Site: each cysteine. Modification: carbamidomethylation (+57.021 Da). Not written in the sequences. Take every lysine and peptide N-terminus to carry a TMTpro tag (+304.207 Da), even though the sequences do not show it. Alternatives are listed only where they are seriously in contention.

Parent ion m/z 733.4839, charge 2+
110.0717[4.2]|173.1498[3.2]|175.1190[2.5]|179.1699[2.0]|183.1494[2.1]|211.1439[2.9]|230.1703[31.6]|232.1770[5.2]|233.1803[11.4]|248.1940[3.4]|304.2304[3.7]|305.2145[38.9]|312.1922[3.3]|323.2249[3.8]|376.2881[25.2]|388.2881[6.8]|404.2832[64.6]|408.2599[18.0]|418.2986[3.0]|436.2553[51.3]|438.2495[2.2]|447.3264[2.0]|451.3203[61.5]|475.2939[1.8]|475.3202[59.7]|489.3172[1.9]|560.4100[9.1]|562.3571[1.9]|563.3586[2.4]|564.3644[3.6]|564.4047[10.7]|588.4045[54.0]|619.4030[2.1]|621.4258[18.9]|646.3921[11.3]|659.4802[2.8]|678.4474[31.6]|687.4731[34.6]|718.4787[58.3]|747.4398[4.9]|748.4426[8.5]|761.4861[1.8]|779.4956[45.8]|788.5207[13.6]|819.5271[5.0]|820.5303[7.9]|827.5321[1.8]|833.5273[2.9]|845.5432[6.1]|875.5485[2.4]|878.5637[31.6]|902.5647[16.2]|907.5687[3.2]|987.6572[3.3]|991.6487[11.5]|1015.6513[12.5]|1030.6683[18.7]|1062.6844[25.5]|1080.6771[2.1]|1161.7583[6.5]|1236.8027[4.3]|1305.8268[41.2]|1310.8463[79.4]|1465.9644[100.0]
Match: VAIVTGGIK (confidence 99%)
Modifications: only the fixed ones
Formula: C55[13C]14H122N12[15N]4O17
Matched intensity: 61%
From protein: Polyprenol dehydrogenase (ZBED1, A0A9F5MQT9)
Residues: 660-668
Labelled peaks: 451.3203 is y1, 564.4047 is y2, 621.4258 is y3, 678.4474 is y4, 779.4956 is y5, 878.5637 is y6, 991.6487 is y7, 1062.6844 is y8, 404.2832 is b1, 475.3202 is b2, 588.4045 is b3, 687.4731 is b4, 788.5207 is b5, 845.5432 is b6, 902.5647 is b7, 1015.6513 is b8, 761.4861 is y5-H2O, 827.5321 is b6-H2O, 376.2881 is a1, 447.3264 is a2, 560.4100 is a3, 659.4802 is a4, 987.6572 is a8, 1465.9644 is parent, 305.2145 is whole tag

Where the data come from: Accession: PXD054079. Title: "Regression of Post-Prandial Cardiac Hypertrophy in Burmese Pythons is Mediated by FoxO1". The sample was taken from Python bivittatus. Peptides were generated by digestion with trypsin. Instrument for these spectra: Q Exactive HF-X. Fragment peaks have been charge-reduced to 1+ wherever their charge could be determined.